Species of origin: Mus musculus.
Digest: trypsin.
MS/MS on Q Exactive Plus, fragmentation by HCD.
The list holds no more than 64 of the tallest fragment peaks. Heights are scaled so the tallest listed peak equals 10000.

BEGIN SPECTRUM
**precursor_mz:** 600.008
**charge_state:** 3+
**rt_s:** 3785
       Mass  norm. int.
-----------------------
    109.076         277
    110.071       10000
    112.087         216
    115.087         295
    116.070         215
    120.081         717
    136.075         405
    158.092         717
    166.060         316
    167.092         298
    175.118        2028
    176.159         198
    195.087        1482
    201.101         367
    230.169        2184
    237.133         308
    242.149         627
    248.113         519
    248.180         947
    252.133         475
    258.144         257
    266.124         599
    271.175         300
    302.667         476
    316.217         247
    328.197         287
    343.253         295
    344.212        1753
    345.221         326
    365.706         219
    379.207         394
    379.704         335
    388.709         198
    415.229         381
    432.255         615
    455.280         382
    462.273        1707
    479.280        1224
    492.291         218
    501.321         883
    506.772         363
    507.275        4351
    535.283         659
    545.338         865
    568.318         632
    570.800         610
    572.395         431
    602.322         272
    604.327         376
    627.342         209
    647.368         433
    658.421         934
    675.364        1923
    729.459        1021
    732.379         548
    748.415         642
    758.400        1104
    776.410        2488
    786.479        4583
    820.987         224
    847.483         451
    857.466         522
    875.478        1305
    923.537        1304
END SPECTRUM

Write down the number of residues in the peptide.
The peptide has 15 residues.

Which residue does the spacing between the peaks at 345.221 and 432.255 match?
Subtraction gives 87.034, which matches the residue mass of serine (S) (87.032).

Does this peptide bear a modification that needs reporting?
Yes - a TMT 6/10/11-plex tag on the N-terminus.

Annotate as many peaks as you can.
y1 +R at 175.12, y3 +GL at 345.22, y4 +S at 432.26, y5 +L at 545.34, y6 +L at 658.42, y7 +A at 729.46, y8 +G at 786.48, y9 +H at 923.54, y9 2+ at 462.27, b1 +(tmt)-N at 344.21, b2 +Y at 507.28, b3 +P at 604.33, b4 +A at 675.36, b5 +T at 776.41, b6 +V at 875.48, b7 2+ +H at 506.77, b8 2+ +G at 535.28, b9 2+ +A at 570.80, b10 2+ +L at 627.34, y1-NH3 at 158.09, y2-NH3 at 271.18, y3-NH3 at 328.20, y4-NH3 at 415.23, b5-H2O at 758.40, b6-H2O at 857.47, a1 at 316.22, a2 at 479.28, a4 at 647.37, a5 at 748.42, a6 at 847.48, int HG-CO at 167.09, int HG at 195.09, int VH at 237.13, int GAL at 242.15, int LSG at 258.14, int HGA at 266.12, int HGAL at 379.21, imm(H) at 110.07, imm(R-NH3) at 112.09, imm(Y) at 136.08, whole tag at 230.17

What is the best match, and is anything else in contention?
1) (tmt)-NYPATVHGALLSGLR: 0.99

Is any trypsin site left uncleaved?
No missed sites.

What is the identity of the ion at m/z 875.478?
The m/z 875.478 peak is b6, meaning the first 6 residues (NYPATV), charge 1+.

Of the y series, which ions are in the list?
y1, y3, y4, y5, y6, y7, y8 and y9.